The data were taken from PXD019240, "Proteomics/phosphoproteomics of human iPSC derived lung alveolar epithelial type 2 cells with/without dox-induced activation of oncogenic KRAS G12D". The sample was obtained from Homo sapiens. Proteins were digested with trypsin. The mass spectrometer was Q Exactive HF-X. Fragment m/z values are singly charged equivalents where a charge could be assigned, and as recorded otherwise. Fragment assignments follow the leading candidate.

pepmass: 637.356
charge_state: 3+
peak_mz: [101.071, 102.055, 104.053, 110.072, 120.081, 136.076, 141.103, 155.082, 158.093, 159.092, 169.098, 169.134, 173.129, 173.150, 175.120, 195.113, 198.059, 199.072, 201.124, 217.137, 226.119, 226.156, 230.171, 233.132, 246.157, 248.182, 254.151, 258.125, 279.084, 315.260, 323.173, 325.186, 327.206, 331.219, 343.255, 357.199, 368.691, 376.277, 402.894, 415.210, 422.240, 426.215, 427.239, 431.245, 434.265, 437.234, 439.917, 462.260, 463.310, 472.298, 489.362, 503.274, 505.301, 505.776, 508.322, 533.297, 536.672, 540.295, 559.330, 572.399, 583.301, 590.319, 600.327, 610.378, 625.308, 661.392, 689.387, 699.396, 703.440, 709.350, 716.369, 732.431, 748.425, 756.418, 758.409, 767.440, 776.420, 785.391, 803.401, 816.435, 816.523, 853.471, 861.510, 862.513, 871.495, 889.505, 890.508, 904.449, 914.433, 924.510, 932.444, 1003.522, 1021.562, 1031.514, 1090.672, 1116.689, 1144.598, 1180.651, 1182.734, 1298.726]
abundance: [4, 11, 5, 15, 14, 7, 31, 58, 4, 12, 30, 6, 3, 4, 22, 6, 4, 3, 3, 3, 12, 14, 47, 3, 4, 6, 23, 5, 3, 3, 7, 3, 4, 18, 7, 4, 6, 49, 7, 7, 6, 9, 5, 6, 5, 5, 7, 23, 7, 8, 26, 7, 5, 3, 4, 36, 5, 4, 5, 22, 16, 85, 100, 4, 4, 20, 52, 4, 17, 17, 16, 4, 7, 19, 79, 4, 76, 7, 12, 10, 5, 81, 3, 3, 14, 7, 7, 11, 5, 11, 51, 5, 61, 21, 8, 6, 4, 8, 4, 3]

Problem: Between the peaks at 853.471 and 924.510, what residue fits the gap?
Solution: The difference is 71.039, which corresponds to alanine (A), residue mass 71.037.

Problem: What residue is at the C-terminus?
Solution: R (arginine).

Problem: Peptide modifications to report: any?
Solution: Yes, the peptide bears a TMT 6/10/11-plex tag on the N-terminus.

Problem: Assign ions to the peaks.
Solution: 175.120 = y1 | 246.157 = y2 | 503.274 = y4 | 600.327 = y5 | 699.396 = y6 | 756.418 = y7 | 853.471 = y8 | 427.239 = y8(2+) | 924.510 = y9 | 1021.562 = y10 | 331.219 = b1 | 462.260 = b2 | 533.297 = b3 | 590.319 = b4 | 689.387 = b5 | 776.420 = b6 | 889.505 = b7 | 158.093 = y1-NH3 | 415.210 = y3-NH3 | 583.301 = y5-NH3 | 758.409 = b6-H2O | 871.495 = b7-H2O | 434.265 = a2 | 505.301 = a3 | 661.392 = a5 | 748.425 = a6 | 861.510 = a7 | 141.103 = int(PA-CO) | 155.082 = int(PG) | 169.098 = int(PA) | 173.129 = int(SL-CO) | 201.124 = int(SL) | 226.119 = int(APG) | 254.151 = int(PGV) | 258.125 = int(AW) | 323.173 = int(PAPG) | 325.186 = int(APGV) | 422.240 = int(PAPGV) | 426.215 = int(PAWA) | 104.053 = immonium M | 159.092 = immonium W | 230.171 = intact tag | 890.508 = b7 isotope

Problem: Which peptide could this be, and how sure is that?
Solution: [+229.1629]-TMAGVSLPAPGVPAWAR
Match probability: 99%
Could also be: none found

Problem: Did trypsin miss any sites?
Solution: The peptide contains none.

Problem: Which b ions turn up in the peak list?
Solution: b1, b2, b3, b4, b5, b6 and b7.